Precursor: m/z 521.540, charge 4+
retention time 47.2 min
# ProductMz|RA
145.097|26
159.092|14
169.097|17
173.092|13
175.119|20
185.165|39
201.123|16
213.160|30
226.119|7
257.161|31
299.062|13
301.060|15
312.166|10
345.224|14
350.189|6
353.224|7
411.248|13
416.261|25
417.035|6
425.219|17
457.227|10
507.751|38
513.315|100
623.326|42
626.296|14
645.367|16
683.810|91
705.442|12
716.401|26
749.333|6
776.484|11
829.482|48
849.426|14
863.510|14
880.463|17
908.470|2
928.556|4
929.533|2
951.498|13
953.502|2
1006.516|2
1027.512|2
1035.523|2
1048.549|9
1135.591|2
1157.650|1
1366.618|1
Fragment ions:
  175.119 y1 +R
  411.248 y3 +HV
  623.326 y5 +PD
  312.166 y5(2+)
  880.463 y8 +GSL
  951.498 y9 +A
  1048.549 y10 +P
  350.189 y10(3+)
  1135.591 y11 +S
  173.092 b2 +TA
  257.161 y2-NH3
  145.097 a2
  226.119 int. PAG
Ranking: {"TAPARVPALASPAGSLPDHVR": "90%"}
PTMs: none
Molecular formula: C91H151N29O27
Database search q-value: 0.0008
Source protein: DNA (cytosine-5)-methyltransferase 1 (Dnmt1, P13864)
Measured neutral mass: 2082.131 Da
Likely also present: RLQAGHGEWTDDMAPALGR/4 at m/z 521.01, with y3 345.224, y4 416.261, y5 513.315, b8 849.426, b12 1366.618

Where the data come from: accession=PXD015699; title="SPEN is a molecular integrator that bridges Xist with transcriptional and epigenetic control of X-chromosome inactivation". Sample: Mus musculus. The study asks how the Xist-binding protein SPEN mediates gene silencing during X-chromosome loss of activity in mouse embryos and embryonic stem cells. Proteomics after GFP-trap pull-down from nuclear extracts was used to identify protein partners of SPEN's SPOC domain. Conditions of this sample: material: nuclear extract; extract: GFP-trap immunoprecipitate. The sample was digested using trypsin. The mass spectrometer used was Q Exactive HF-X, with HCD as the fragmentation method.